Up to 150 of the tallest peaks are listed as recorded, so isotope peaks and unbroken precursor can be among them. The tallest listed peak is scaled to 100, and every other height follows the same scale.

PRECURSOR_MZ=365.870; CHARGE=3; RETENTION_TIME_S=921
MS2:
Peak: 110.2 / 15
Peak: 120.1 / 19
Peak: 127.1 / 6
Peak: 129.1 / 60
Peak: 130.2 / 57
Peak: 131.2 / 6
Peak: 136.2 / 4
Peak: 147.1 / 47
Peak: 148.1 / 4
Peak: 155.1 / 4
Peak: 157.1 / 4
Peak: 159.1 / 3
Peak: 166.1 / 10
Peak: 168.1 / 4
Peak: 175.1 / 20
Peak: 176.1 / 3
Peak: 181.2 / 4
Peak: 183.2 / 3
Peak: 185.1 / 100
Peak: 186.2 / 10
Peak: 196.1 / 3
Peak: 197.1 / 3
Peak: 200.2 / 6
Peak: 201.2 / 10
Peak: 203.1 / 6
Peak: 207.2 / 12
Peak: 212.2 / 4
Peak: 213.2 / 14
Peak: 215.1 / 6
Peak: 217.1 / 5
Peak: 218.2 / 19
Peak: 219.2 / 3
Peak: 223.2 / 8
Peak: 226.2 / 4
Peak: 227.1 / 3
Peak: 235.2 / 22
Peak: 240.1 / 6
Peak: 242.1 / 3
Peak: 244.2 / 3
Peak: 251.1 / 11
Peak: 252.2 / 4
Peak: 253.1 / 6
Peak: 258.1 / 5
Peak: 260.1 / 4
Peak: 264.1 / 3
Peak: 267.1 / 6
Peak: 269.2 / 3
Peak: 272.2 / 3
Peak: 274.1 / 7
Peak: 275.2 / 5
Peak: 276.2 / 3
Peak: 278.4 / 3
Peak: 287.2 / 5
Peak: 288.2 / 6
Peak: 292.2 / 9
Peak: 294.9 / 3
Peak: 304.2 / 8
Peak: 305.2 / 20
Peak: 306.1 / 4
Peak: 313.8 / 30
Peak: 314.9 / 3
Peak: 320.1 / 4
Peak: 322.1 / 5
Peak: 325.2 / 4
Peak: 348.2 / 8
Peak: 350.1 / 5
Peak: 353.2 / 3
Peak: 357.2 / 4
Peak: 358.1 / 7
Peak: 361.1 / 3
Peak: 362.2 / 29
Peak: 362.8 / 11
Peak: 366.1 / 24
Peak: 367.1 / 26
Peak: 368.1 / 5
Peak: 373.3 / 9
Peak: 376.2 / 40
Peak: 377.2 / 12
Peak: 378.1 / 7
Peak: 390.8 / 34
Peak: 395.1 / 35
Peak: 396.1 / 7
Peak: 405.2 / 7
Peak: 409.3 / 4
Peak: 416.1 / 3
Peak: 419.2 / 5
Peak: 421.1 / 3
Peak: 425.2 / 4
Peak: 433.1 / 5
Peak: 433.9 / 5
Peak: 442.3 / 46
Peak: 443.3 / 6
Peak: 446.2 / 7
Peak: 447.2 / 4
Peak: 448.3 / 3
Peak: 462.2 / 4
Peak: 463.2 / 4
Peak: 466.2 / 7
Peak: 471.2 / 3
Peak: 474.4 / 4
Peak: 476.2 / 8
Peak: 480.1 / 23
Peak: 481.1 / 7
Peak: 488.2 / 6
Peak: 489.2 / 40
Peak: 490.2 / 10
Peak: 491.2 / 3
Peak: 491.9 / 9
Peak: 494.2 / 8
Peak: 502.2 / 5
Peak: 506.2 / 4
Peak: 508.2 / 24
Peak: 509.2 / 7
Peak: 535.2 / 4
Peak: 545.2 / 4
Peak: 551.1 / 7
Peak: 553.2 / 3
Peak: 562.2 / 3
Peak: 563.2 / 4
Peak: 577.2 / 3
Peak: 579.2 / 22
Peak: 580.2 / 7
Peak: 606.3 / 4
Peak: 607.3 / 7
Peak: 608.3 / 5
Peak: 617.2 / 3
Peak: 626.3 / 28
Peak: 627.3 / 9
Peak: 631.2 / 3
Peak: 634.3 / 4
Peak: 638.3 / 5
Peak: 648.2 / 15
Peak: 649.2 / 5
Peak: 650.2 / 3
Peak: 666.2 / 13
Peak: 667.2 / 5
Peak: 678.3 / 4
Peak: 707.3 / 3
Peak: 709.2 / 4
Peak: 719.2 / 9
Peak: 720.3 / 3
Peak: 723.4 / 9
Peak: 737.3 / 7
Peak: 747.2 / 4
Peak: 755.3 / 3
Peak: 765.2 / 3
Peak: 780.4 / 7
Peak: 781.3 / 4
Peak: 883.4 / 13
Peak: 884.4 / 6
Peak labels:
129.1  y1-H2O
147.1  y1
185.1  a2
213.2  b2
218.2  y2
305.2  y3
313.8  y6^2
362.2  y7^2
373.3  b4
376.2  y4
377.2  y4+i
390.8  y8^2
442.3  y9^2
489.2  y5
490.2  y5+i
491.9  y10^2
607.3  b6
626.3  y6
627.3  y6+i
723.4  y7
780.4  y8
781.3  y8+i
883.4  y9
884.4  y9+i
Peptide call: LVCGPHIASAK
Certainty: 99%
Chemical formula: C48H82N14O13S
Calculated monoisotopic mass: 1094.5906 Da
Backbone bonds with an ion: 10 of 10
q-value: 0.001
Protein's organism: Homo sapiens

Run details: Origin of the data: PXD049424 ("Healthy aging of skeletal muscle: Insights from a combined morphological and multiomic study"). The sample was sourced from Homo sapiens. Conditions of this sample: material: skeletal muscle biopsy; clinical group: healthy (no neuromuscular disorder); extract: whole tissue protein lysate, tryptic digest. The proteins underwent trypsin digestion. Note that the data were acquired on Orbitrap Fusion Lumos with HCD fragmentation. Low-resolution MS/MS; allow 0.5 m/z on fragment masses.